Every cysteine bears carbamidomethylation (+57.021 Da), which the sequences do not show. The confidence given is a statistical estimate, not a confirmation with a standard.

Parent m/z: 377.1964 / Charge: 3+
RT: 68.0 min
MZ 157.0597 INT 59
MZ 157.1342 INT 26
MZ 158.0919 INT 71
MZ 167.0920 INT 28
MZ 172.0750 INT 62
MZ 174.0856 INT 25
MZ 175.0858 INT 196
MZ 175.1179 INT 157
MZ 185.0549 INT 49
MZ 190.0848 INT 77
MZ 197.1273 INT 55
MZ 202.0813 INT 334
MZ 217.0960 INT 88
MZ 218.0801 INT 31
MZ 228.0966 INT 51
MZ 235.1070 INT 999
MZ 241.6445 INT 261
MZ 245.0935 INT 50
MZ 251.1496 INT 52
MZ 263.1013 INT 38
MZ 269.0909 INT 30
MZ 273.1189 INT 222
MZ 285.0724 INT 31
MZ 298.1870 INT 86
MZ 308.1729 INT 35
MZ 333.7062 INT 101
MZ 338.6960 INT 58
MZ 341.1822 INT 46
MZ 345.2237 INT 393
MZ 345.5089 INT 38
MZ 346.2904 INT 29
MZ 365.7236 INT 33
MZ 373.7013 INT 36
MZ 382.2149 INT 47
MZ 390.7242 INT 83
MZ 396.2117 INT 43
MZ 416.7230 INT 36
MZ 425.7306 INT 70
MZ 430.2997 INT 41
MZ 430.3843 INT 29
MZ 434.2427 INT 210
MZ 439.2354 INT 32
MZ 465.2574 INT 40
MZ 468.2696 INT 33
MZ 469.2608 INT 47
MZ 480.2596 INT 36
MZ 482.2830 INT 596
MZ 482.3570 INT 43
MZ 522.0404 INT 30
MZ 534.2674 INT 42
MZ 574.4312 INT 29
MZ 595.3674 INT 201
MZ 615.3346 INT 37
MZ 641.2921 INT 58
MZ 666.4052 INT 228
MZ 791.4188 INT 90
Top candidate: DFSNALHGLR (confidence 99%)
Mods: none; Chemical formula: C49H76N16O15; Mass error: -0.2 ppm; Intensity explained: 72%; Cleavages seen: 7 of 9; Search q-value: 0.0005; Precursor neutral mass: 1128.567 Da
Ions assigned: 158.0919 y1-NH3, 174.0856 int(SN-CO), 175.1179 y1, 202.0813 int(SN), 235.1070 a2, 241.6445 y4(2+), 245.0935 b2-H2O, 251.1496 int(LH), 263.1013 b2, 273.1189 int(SNA), 298.1870 y5(2+), 308.1729 int(LHG), 333.7062 y6(2+), 345.2237 y3, 382.2149 y7-NH3(2+), 390.7242 y7(2+), 425.7306 y8-NH3(2+), 434.2427 y8(2+), 465.2574 y4-NH3, 482.2830 y4, 595.3674 y5, 666.4052 y6

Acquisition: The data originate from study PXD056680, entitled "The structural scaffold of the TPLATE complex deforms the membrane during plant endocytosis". The sample was prepared from Arabidopsis thaliana. Protease for the digest: trypsin.